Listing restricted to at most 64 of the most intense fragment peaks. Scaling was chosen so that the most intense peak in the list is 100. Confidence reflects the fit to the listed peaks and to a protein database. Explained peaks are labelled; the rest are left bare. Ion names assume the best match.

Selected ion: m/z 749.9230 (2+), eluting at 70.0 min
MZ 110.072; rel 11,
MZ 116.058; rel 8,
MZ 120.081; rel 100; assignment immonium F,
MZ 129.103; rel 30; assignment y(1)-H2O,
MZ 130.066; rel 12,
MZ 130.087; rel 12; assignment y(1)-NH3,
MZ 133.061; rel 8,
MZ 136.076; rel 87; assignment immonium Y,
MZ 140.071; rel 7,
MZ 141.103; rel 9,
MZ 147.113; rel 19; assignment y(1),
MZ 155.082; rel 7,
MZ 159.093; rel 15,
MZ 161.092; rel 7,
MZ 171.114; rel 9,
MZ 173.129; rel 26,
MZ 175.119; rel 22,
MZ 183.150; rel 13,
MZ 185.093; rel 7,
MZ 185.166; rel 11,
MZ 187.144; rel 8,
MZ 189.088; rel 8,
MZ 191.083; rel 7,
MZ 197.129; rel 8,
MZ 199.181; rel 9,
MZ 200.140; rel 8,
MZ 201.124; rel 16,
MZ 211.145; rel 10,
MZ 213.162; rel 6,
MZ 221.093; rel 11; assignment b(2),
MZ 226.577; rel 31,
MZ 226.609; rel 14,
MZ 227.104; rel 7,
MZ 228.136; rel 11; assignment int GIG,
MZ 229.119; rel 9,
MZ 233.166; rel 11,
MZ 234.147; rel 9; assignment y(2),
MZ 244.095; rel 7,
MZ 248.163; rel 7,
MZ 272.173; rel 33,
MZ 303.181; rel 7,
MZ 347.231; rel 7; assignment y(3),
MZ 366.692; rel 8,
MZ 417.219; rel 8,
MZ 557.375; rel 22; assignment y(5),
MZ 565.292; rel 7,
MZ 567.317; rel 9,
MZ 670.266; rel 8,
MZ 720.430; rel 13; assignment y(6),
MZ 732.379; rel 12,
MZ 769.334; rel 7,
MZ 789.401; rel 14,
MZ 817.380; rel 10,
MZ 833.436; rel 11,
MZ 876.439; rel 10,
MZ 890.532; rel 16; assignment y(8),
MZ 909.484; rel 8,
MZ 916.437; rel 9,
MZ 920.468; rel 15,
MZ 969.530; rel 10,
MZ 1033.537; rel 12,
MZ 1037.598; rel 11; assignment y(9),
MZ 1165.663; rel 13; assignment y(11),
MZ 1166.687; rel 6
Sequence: YGIGAFAVYPLISK, almost certain
Modified residues: none | Elemental formula: C74H111N15O18 | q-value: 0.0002

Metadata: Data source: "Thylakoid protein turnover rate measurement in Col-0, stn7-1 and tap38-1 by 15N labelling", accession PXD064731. The sample was sourced from Arabidopsis thaliana. Recorded for this sample: strain: Col-0; genotype: wild type; treatment: 15N metabolic labelling. Proteins were proteolysed with trypsin. Recorded with HCD fragmentation (instrument: Orbitrap Exploris 240).